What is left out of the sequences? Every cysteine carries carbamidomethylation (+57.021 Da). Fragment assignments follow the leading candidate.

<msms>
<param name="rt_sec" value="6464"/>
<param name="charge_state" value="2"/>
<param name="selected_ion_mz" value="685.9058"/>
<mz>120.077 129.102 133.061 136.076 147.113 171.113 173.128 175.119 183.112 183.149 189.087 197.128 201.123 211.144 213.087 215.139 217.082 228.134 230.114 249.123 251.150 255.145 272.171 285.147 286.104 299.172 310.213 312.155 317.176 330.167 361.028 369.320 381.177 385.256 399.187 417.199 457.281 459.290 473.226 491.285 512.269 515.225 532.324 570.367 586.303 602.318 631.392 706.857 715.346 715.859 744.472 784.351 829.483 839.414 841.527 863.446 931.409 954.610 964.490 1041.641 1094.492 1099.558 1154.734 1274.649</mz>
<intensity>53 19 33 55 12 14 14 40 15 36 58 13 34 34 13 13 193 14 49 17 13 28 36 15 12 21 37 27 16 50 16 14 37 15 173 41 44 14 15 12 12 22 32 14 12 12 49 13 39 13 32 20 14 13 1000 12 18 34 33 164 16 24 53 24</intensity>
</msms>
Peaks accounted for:
  175.119 y1 +R
  272.171 y2 +P
  385.256 y3 +L
  532.324 y4 +F
  631.392 y5 +V
  744.472 y6 +I
  841.527 y7 +P
  954.610 y8 +I
  1041.641 y9 +S
  1154.734 y10 +L
  217.082 b2 +SE
  330.167 b3 +L
  417.199 b4 +S
  255.145 y2-NH3
  312.155 b3-H2O
  399.187 b4-H2O
  512.269 b5-H2O
  189.087 a2
  173.128 int(LS-CO)
  183.112 int(LS-H2O)
  183.149 int(IP-CO)
  201.123 int(LS)
  211.144 int(IP)
  310.213 int(PIV)
  457.281 int(PIVF)
  570.367 int(PIVFL)
Likeliest peptide: SELSIPIVFLPR
ID confidence: 0.99
Calculated monoisotopic mass: 1369.7969 Da | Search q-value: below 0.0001 | Measured neutral mass: 1369.797 Da | Order not shown by the fragments: S1-E2

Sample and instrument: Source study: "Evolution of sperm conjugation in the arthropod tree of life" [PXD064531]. Sample details: organism: Cuerna striata; material: spermatostyles (pooled from several males); extract: SDS-PAGE gel slice, in-gel tryptic digest; fraction: gel slice 2. Protease for the digest: trypsin. Instrument used: Orbitrap Fusion Lumos.